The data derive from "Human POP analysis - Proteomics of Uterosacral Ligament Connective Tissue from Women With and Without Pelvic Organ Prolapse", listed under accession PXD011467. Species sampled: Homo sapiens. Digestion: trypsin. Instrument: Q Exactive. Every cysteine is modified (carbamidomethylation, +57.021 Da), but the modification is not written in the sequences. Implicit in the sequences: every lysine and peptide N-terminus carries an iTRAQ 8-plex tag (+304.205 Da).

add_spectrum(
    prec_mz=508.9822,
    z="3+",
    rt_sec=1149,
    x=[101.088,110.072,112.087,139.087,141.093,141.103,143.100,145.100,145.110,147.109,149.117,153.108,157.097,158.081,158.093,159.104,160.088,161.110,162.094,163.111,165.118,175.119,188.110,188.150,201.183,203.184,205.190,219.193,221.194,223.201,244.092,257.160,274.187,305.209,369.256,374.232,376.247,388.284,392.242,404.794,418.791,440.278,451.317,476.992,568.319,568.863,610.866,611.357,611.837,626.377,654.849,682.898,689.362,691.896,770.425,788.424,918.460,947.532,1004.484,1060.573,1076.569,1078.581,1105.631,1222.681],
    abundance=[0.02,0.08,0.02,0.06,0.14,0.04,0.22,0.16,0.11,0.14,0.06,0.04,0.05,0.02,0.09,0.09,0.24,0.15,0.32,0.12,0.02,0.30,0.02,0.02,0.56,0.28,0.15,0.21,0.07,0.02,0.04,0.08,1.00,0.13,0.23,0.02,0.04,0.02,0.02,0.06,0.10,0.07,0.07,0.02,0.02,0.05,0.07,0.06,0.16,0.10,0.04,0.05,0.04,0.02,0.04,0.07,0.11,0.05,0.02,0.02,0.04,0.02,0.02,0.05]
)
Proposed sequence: KVTAQDVR (very high, 98%)
Modified residues: only the fixed ones; Elemental formula: C52[13C]14H117N19[15N]2O19; Calculated monoisotopic mass: 1523.9245 Da; Precursor error: +0.2 ppm; Share of listed intensity explained: 33%; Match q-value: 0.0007; Measured neutral mass: 1523.925 Da; Stretches of unproven order: T3-Q5
Interpreted peaks:
ion	m/z
y1	175.12
y2	274.19
y6	689.36
y7	788.42
b1^2	369.26
b2^2	418.79
b5^2	568.86
b6^2	626.38
y1-NH3	158.09
y2-NH3	257.16
y7-H2O	770.43
R-NH3 immonium	112.09
intact tag	305.21